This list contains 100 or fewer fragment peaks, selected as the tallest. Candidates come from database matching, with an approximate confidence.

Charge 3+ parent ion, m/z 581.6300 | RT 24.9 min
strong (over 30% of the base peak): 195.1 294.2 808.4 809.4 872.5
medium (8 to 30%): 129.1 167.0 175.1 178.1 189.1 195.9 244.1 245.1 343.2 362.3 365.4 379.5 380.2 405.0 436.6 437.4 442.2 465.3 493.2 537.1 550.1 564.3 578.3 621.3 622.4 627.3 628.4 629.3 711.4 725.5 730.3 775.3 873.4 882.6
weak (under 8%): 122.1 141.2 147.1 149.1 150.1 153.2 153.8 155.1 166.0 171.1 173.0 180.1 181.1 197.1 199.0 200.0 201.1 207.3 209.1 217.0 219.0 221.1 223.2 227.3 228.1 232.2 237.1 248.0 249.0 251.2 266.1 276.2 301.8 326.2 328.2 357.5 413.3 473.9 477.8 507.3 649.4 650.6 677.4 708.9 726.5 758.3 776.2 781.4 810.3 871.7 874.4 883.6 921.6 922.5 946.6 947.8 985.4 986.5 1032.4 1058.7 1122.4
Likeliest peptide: GHVAGAQHIPM[Oxidation]GEVPAR 0.99
Modified residues: oxidation on M11
Chemical formula: C74H119N25O22S
Monoisotopic mass: 1741.8682 Da
Error: -0.0 ppm
Bonds covered: 9 of 16
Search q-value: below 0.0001
Observed mass: 1741.868 Da
Stretches of unproven order: G1-H2, A4-Q7, H8-I9, G12-E13, P15-A16
Assigned peaks:
b2	195.1
y8	872.5
b3	294.2
y4	442.2
b7	621.3
y8 isotope	873.4
b9^2+ or y8^2+	436.6
y6	628.4
b7 isotope	622.4
a6	465.3
y1	175.1
b12-17^2+ or b12-18^2+	578.3
y7	775.3
y3	343.2
y6 isotope	629.3
y9^2+ or b6	493.2
y14^2+	725.5
y2-18	228.1

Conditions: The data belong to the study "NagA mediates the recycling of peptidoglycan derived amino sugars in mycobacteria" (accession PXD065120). Organism(s): Mycolicibacterium smegmatis. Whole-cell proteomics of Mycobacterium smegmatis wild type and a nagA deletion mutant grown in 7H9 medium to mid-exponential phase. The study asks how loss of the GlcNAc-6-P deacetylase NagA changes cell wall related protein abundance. Protease used: trypsin. These spectra were measured on Orbitrap Fusion. Expect fragment mass errors of up to 0.5 m/z.